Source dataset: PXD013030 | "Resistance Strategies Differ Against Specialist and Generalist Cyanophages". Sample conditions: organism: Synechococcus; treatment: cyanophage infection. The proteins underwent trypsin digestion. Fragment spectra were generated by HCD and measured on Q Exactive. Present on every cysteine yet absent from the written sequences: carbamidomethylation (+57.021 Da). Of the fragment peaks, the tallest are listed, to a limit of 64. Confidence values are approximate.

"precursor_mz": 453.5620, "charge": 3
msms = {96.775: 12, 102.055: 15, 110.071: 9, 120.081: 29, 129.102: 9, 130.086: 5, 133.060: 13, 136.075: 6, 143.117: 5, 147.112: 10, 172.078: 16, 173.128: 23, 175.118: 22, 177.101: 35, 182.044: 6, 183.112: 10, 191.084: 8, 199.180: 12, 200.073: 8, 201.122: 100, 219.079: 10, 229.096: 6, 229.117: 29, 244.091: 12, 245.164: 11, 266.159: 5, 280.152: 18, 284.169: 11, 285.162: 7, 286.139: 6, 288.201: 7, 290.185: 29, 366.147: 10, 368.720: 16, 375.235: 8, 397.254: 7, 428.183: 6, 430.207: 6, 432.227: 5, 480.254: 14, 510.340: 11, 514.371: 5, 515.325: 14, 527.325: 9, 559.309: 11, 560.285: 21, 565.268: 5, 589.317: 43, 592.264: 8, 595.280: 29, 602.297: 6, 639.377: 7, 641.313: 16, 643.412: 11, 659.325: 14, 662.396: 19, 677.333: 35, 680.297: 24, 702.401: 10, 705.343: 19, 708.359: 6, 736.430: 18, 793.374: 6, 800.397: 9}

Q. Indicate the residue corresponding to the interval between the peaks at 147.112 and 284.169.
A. The gap is 137.057, which matches histidine (H), residue mass 137.059.

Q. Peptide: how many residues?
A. Peptide length = 11 residues.

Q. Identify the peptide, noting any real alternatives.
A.
1. M[+15.9949]AFQEPELLHK (confidence 0.99)

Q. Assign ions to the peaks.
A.
120.08,F immonium
736.43,y6
368.72,y6++
102.06,E immonium
510.34,y4
284.17,y2
219.08,b2
147.11,y1
366.15,b3
129.10,y1-H2O
110.07,H immonium
191.08,a2
639.38,y5
397.25,y3
430.21,b4-CH4SO
130.09,y1-NH3
266.16,y2-H2O
432.23,precursor-CH4SO+++

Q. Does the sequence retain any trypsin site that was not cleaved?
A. No.